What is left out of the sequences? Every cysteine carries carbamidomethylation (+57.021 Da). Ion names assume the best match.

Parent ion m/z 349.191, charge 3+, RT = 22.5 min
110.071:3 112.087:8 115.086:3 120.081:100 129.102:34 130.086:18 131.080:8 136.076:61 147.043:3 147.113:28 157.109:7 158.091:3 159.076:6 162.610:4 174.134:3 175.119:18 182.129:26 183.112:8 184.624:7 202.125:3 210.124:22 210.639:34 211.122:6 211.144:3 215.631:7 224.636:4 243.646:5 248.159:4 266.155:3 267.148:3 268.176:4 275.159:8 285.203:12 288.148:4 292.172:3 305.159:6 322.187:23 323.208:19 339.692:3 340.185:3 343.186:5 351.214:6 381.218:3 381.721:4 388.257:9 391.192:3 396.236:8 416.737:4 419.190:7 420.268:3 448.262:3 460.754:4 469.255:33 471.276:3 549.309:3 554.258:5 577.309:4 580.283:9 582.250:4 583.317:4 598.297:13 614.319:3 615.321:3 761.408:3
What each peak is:
- imm F, 120.081
- imm Y, 136.076
- y3, 469.255
- y2, 322.187
- y1, 175.119
- y4, 598.297
- b2, 285.203
- y4-H2O, 580.283
- imm R-NH3, 112.087
- b3-H2O++, 215.631
- y1-H2O, 157.109
- y2-NH3, 305.159
- prec-H2O+++, 343.186
- b4, 577.309
- b2-NH3, 268.176
- b3++, 224.636
- a3, 420.268
- b3, 448.262
- y1-NH3, 158.091
Potential peptides:
1. RKYEFFR, confident, 99%
PTMs: none; Elemental formula: C50H72N14O11; Theoretical neutral mass: 1044.5505 Da; Intensity explained: 48%; Bond coverage: 5 of 6; Order not shown by the fragments: R1-K2

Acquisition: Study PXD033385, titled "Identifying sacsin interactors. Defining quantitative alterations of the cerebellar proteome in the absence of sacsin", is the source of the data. Organisms in this study: Homo sapiens and Mus musculus. Conditions of this sample: strain: C57BL/6; material: cerebellum; genotype: Sacs knockout; extract: whole tissue lysate (8 M urea); method: Orbitrap Exploris 480. For digestion, trypsin was used. These are HCD spectra.